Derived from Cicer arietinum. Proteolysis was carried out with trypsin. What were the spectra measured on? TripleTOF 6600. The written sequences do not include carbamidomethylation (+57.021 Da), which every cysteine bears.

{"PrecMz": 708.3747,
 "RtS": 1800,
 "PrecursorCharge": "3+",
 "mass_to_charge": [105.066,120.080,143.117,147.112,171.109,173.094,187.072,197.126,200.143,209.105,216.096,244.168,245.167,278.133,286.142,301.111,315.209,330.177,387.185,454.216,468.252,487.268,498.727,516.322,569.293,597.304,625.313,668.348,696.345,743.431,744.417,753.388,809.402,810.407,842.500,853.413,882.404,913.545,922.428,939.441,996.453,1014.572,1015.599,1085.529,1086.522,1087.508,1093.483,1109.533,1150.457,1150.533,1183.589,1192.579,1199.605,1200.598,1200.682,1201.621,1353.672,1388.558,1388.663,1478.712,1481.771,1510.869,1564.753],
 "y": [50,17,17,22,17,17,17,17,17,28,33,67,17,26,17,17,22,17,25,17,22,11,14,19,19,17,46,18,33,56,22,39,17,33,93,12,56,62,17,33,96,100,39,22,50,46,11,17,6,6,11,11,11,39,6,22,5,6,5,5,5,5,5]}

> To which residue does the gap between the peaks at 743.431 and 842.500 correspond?
gap=99.069; residue=valine (V); residue mass=99.068

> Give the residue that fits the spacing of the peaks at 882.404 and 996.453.
They sit 114.049 apart, and that matches asparagine (N) (residue mass 114.043).

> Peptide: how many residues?
21 residues long.

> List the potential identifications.
AHGPYVAGENITAVDLSLAPK
Estimated confidence: 99%

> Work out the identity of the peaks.
y1 at 147.11, y2 at 244.17, y7 at 743.43, y8 at 842.50, y9 at 913.55, y10 at 1014.57, b2 at 209.11, b6 at 625.31, b7 at 696.35, b9 at 882.40, b10 at 996.45, b10^2 at 498.73, b11 at 1109.53, y15-17 at 1481.77, b12-18 at 1192.58, b15-17 at 1478.71, a7 at 668.35, internal GE at 187.07, internal AVD at 286.14, internal TAVD at 387.19

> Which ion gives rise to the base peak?
You are looking at y10 at m/z 1014.572, which corresponds to the last 10 residues (TAVDLSLAPK), charge 1+.

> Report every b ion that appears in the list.
b2, b6, b7, b9, b10 and b11.

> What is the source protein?
Glutathione S-transferase DHAR2-like (LOC101496317, A0A1S2Y0F5), residues 136 to 156.